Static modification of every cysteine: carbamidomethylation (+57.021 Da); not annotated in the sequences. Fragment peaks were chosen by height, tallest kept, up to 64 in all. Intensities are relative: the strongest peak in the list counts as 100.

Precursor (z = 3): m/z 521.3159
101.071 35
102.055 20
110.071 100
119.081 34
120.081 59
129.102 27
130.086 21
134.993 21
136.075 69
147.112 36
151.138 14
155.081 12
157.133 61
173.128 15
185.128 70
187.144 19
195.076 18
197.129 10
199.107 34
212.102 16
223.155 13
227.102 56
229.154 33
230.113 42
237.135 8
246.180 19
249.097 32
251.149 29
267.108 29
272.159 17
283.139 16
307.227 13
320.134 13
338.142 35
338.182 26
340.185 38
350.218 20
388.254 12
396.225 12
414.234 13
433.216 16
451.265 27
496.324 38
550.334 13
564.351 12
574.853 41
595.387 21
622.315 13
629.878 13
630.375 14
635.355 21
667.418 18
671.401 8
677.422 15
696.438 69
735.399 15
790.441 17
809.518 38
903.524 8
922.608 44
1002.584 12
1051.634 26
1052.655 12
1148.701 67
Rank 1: IATQPELITVHIVK [firm]
Monoisotopic mass: 1560.9239 Da
Precursor error: +1.2 ppm
Explained intensity: 66%
Precursor neutral mass: 1560.926 Da
Order not fixed by the main ion series: I1-A2, T3-Q4, H11-I12
Assigned peaks: 101.07 is immonium Q, 102.06 is immonium E, 110.07 is immonium H, 129.10 is y1-18, 130.09 is y1-17, 147.11 is y1, 157.13 is a2, 185.13 is b2, 199.11 is int. PE-28, 212.10 is int. TQ-18, 223.16 is int. HI-28, 227.10 is int. PE, 229.15 is y2-17, 230.11 is int. TQ, 237.14 is int. VH, 246.18 is y2, 251.15 is int. HI, 338.18 is int. TVH, 340.19 is int. PEL, 350.22 is int. VHI, 396.23 is b4-18, 414.23 is b4, 451.27 is int. ITVH, 496.32 is y4, 574.85 is y10^2, 595.39 is y5, 622.32 is b6-18, 629.88 is y11-18^2, 630.38 is y11-17^2, 696.44 is y6, 735.40 is b7-18, 809.52 is y7, 922.61 is y8, 1051.63 is y9, 1148.70 is y10

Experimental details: Species sampled: Homo sapiens. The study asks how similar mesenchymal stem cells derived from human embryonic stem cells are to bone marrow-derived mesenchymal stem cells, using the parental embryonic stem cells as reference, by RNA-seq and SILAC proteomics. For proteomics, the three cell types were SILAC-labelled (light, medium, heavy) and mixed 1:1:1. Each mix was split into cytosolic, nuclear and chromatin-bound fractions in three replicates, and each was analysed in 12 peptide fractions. Sample details: material: cultured cells; method: SILAC triplex (light, medium, heavy), Q Exactive HCD DDA; mixed cell types: embryonic stem cells, embryonic stem cell-derived MSC, bone marrow-derived MSC; extract: cytosolic protein fraction; fraction: 8. Fragmentation: HCD.